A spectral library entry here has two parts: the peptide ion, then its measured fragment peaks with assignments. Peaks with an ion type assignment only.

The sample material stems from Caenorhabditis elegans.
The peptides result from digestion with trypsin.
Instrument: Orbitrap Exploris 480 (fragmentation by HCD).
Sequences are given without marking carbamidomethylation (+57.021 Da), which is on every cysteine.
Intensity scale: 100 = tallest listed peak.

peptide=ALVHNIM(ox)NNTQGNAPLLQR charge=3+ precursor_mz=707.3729
157.132(15%) [a2]
175.118(12%) [y1]
185.128(18%) [b2]
211.144(6%) [int PL]
303.176(11%) [y2]
313.701(25%) [y5(2+)]
349.221(5%) [y6(2+)]
416.260(12%) [y3]
421.254(7%) [b4]
503.743(7%) [b9-NH3(2+)]
529.341(13%) [y4]
535.297(17%) [b5]
553.771(17%) [b10-H2O(2+)]
562.778(18%) [b10(2+)]
618.297(6%) [b11-NH3(2+)]
626.394(100%) [y5]
648.377(20%) [b6]
697.428(27%) [y6]
747.856(7%) [b14(2+)]
748.354(8%) [b14(2+) isotope]
795.408(28%) [b7]
811.474(21%) [y7]
851.468(8%) [y8-NH3]
868.495(90%) [y8]
909.455(11%) [b8]
910.437(8%) [y16-NH3(2+)]
979.528(13%) [y9-NH3]
996.553(37%) [y9]
1023.502(14%) [b9]
1097.604(10%) [y10]
P(correct): 99%

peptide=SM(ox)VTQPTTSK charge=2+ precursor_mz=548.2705
129.102(15%) [y1-H2O]
130.086(6%) [y1-NH3]
147.112(11%) [y1]
171.076(26%) [b2-CH4SO]
173.128(6%) [int VT-CO]
201.122(6%) [int VT]
219.116(5%) [int M(ox)V-CO]
234.144(11%) [y2]
235.073(100%) [b2]
247.108(5%) [int M(ox)V]
270.143(7%) [b3-CH4SO]
306.146(6%) [a3]
334.142(19%) [b3]
335.192(8%) [y3]
435.186(6%) [b4]
436.238(5%) [y4]
515.277(8%) [y5-H2O]
516.273(26%) [precursor-CH4SO(2+)]
533.290(88%) [y5]
545.232(5%) [b5-H2O]
643.338(7%) [y6-H2O]
644.324(15%) [y6-NH3]
661.344(8%) [y6]
762.396(76%) [y7]
844.442(5%) [y8-NH3]
861.461(79%) [y8]
P(correct): 99%

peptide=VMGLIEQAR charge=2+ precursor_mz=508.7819
175.118(32%) [y1]
203.120(59%) [a2]
231.116(15%) [b2]
288.136(19%) [b3]
302.153(7%) [int MGL]
374.216(7%) [y3]
503.261(18%) [y4]
616.342(27%) [y5]
786.441(100%) [y7]
917.493(15%) [y8]
P(correct): 99%

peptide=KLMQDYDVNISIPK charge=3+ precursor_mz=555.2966
129.102(28%) [y1-H2O]
136.075(100%) [immonium Y]
147.112(28%) [y1]
226.154(15%) [y2-H2O]
244.164(92%) [y2]
444.281(24%) [y4]
557.364(15%) [y5]
616.311(32%) [b5]
671.408(25%) [y6]
894.398(55%) [b7]
993.464(10%) [b8]
P(correct): 99%